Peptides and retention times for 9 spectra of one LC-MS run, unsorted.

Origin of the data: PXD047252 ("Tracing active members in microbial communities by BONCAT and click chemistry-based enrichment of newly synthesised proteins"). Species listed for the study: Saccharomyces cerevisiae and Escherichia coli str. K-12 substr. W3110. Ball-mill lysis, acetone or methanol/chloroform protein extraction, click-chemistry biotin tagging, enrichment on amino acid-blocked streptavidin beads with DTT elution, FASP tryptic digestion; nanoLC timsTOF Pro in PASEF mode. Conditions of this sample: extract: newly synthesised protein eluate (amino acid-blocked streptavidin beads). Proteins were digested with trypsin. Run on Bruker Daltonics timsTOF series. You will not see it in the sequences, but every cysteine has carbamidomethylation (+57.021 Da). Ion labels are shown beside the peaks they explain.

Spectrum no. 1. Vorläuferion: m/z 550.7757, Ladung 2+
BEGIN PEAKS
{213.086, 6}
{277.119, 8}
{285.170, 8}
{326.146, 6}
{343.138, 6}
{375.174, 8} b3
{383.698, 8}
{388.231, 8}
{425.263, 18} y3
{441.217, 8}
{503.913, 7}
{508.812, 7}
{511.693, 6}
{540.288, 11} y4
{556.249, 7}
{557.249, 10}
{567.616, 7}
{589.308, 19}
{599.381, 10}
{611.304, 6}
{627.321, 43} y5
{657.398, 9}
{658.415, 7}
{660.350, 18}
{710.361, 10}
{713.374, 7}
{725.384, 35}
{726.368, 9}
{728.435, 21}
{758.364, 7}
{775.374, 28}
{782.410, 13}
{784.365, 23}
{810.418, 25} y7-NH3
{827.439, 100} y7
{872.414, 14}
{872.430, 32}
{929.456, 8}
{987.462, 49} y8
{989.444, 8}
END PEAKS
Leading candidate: ICTVSDHIR
Certainty: confident
Recorded at 26.2 min

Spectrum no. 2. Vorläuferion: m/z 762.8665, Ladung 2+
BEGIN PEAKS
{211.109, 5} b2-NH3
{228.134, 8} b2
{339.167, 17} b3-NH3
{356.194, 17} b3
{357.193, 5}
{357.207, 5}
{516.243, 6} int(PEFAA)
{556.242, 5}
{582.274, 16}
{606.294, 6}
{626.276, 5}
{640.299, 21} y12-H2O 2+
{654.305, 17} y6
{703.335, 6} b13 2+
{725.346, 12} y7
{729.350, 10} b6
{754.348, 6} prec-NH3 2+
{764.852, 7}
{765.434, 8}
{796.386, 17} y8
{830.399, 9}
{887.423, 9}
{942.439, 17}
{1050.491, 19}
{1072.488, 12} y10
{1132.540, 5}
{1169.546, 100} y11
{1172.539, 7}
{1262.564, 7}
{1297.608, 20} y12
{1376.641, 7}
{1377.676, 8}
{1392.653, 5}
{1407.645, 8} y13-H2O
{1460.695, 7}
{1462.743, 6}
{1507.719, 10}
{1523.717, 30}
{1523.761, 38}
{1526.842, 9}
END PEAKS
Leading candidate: VQQPEFAAAKDGYT
Certainty: confident
Recorded at 24.7 min

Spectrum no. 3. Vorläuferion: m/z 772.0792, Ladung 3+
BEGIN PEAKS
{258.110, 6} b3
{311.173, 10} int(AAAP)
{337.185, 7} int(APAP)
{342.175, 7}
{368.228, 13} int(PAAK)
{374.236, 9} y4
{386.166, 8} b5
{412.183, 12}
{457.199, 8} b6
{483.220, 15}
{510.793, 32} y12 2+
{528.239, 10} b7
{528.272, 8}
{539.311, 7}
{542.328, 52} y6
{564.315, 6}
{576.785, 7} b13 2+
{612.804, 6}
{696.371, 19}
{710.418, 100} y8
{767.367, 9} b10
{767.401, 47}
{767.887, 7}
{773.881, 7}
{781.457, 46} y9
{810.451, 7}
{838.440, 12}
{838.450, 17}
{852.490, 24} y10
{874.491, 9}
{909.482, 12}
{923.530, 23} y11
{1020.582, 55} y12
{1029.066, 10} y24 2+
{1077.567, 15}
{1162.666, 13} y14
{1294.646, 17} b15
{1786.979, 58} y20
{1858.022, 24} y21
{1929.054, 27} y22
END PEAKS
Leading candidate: GEAGAAAPAAKQEAAPAAAPAPAAGVK
Certainty: confident
Recorded at 20.5 min

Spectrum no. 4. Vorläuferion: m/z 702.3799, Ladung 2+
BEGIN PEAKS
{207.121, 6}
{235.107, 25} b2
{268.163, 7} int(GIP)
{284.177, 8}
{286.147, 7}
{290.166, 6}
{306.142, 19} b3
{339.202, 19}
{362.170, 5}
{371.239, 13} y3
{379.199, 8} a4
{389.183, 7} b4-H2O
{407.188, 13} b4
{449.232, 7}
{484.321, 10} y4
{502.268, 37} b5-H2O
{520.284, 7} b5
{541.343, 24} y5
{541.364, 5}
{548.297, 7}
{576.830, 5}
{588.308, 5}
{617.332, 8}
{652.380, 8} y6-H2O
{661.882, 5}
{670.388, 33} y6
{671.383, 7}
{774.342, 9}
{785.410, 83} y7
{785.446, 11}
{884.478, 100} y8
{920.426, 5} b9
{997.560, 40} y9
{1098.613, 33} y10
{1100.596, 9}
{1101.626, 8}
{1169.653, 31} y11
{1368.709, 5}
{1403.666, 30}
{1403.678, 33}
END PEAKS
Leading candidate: AYATLVDEGIPVR
Certainty: confident
Recorded at 34.2 min

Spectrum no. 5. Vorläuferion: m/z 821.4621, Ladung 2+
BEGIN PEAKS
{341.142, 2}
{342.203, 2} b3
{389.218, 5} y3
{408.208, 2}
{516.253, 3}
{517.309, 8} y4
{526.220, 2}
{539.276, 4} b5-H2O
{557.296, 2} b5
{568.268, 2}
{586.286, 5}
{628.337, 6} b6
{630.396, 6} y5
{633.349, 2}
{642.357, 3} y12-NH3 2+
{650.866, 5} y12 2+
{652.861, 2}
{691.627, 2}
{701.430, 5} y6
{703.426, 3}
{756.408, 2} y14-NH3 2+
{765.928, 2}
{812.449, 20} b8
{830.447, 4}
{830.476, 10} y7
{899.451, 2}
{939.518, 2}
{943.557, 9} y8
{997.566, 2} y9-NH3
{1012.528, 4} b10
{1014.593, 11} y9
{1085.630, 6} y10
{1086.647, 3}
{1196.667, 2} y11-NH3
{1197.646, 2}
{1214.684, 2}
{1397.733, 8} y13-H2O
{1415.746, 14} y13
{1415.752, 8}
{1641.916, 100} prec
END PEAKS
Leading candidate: LIDSQAAIEALKNQK
Certainty: confident
Recorded at 31.8 min

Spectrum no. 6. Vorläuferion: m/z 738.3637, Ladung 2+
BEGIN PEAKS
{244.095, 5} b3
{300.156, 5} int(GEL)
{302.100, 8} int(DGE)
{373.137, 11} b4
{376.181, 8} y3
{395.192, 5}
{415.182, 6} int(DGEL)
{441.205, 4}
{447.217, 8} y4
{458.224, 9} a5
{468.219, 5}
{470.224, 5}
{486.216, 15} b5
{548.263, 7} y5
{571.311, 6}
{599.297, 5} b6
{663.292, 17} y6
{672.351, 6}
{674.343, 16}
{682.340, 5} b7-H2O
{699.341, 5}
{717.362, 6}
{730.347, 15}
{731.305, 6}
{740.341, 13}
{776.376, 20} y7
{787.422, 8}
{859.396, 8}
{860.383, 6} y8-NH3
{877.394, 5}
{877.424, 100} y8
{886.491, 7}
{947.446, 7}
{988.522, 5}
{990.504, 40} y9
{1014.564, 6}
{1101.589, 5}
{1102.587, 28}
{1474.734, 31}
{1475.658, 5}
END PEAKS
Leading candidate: ADGELITIDTADNK
Certainty: confident
Recorded at 29.4 min

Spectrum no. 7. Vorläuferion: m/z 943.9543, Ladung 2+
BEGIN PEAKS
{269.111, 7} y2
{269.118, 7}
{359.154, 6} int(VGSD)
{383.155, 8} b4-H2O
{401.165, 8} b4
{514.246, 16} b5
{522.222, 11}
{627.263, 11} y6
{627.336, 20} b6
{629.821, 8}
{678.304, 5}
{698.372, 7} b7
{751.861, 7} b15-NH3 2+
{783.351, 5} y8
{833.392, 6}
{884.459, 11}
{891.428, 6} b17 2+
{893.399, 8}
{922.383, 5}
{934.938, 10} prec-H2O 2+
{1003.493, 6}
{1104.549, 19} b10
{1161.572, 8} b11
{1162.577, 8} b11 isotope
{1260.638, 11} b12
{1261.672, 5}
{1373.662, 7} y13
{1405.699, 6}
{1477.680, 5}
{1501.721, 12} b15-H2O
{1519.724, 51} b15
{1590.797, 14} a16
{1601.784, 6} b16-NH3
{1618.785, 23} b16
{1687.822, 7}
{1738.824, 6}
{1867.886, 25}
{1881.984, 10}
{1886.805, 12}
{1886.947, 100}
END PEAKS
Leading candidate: EAAEILAKDYGVGSDVYS
Certainty: confident
Recorded at 35.4 min

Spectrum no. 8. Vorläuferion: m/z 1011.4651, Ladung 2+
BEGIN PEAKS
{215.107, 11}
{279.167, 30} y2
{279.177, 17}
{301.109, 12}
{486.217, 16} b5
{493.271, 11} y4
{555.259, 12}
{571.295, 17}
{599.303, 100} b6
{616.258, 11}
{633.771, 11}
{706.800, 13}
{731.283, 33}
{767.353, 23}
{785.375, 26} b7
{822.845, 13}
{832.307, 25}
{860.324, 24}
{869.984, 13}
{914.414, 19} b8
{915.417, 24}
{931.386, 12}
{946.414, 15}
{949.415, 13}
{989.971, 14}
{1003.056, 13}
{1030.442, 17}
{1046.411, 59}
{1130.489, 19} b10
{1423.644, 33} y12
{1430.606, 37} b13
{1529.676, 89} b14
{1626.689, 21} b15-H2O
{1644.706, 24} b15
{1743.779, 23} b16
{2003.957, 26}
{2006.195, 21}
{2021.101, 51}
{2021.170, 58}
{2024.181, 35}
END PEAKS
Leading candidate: TTGPEIWEDTDGQVDVFI
Certainty: confident
Recorded at 55.4 min

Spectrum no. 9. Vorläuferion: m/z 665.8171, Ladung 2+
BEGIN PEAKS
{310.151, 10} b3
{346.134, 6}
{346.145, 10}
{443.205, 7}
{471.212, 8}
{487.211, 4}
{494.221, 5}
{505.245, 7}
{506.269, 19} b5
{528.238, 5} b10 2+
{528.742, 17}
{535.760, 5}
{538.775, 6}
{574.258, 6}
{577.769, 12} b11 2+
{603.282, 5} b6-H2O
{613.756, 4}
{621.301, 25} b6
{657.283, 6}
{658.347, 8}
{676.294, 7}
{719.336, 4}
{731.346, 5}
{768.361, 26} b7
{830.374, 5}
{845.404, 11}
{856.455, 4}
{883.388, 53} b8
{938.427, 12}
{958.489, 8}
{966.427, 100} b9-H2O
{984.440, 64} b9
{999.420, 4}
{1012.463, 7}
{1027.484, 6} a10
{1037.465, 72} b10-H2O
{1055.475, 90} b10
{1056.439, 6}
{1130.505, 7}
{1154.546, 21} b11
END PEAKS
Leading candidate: THAPVDFDTAVAS
Certainty: confident
Recorded at 28.8 min